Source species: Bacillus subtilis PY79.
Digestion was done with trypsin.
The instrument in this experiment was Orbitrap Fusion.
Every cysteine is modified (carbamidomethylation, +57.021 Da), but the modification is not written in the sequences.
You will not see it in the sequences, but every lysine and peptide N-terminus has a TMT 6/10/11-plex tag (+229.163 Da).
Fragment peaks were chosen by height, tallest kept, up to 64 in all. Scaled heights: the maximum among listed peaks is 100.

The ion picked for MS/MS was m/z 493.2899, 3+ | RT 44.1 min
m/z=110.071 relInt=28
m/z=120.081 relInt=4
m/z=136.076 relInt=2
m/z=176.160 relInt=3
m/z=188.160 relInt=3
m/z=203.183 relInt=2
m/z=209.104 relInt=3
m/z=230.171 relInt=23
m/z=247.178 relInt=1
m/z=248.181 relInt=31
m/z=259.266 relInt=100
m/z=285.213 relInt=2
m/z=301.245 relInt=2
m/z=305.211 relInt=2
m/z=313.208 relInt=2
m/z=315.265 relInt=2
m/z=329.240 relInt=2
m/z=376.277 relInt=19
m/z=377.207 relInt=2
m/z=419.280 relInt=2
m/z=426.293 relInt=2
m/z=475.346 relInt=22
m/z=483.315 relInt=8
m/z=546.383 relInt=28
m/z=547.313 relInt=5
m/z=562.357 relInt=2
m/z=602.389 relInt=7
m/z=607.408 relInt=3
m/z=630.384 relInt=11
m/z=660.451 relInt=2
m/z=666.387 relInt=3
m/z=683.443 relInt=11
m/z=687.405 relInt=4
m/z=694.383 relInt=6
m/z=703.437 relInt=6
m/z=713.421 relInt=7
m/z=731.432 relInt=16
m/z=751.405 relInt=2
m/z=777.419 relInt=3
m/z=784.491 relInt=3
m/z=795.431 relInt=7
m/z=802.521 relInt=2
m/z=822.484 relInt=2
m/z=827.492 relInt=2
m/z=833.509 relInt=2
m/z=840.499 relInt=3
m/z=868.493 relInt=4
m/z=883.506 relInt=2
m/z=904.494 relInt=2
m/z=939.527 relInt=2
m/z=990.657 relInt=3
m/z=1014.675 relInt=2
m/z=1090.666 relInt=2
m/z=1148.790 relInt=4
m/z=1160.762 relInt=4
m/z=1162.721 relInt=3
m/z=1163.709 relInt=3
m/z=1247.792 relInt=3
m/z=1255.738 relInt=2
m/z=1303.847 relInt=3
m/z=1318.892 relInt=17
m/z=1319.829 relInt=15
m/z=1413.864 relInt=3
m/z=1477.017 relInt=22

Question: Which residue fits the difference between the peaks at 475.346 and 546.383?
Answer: The match is alanine (A): gap 71.037, residue mass 71.037.

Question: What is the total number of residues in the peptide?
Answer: Residues: 9.

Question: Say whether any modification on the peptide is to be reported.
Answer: Yes. To be listed: oxidation on M1.

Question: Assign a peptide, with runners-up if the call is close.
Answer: M[Oxidation]LGFTHAVK
Confidence: firm

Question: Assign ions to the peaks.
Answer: y1 at 376.277; y2 at 475.346; y3 at 546.383; y4 at 683.443; y5 at 784.491; b1 at 377.207; b3 at 547.313; b4 at 694.383; b5 at 795.431; b2-CH4SO at 426.293; b3-CH4SO at 483.315; b4-CH4SO at 630.384; b5-CH4SO at 731.432; b5-H2O at 777.419; b6-CH4SO at 868.493; b7-CH4SO at 939.527; a4 at 666.387; imm H at 110.071; imm F at 120.081; cleaved tag at 230.171

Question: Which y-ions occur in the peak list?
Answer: y1, y2, y3, y4 and y5.

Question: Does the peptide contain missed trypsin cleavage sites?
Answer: The peptide contains none.

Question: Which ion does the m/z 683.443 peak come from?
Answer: m/z 683.443 corresponds to y4, i.e. the last 4 residues (HAVK), charge 1+.